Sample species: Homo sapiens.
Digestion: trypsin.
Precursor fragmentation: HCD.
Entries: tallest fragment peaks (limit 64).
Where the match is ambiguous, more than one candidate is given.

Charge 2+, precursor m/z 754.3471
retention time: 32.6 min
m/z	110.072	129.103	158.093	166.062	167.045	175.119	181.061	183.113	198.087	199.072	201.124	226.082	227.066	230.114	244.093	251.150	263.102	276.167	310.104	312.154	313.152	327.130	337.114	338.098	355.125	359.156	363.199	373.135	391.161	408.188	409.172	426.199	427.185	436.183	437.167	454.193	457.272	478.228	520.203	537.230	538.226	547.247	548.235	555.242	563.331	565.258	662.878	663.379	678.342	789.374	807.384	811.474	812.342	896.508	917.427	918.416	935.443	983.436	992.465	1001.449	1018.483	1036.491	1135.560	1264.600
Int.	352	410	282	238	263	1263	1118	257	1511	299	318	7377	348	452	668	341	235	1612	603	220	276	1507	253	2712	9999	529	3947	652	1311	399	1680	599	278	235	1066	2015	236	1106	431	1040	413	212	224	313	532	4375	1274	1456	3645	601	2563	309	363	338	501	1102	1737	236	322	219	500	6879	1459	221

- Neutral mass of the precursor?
  It comes to 1506.680 Da, via (m/z − 1.00728) × 2.

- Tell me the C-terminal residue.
  R = arginine.

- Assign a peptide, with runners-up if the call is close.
  (+42.01)-SNEVTQEISDSTR
Reliability: 99%

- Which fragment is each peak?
  158.093  y_1-NH3
175.119  y_1
183.113  int VT-H2O
201.124  int VT
226.082  b_2-H2O
227.066  b_2-NH3
230.114  int TQ
244.093  b_2
276.167  y_2
355.125  b_3-H2O
359.156  int TQE
363.199  y_3
373.135  b_3
454.193  b_4-H2O
478.228  y_4
547.247  y_5-H2O
548.235  y_5-NH3
555.242  b_5-H2O
565.258  y_5
678.342  y_6
789.374  y_7-H2O
807.384  y_7
812.342  b_7-H2O
917.427  y_8-H2O
918.416  y_8-NH3
935.443  y_8
1018.483  y_9-H2O
1036.491  y_9
1135.560  y_10
1264.600  y_11

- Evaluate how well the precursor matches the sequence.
  The deviation from the calculated m/z of 754.3472 is -0.1 ppm.

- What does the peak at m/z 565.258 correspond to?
  m/z 565.258 is y_5: the last 5 residues (SDSTR), charge 1+.

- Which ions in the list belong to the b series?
  b2 and b3.

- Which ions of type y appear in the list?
  y1, y2, y3, y4, y5, y6, y7, y8, y9, y10 and y11.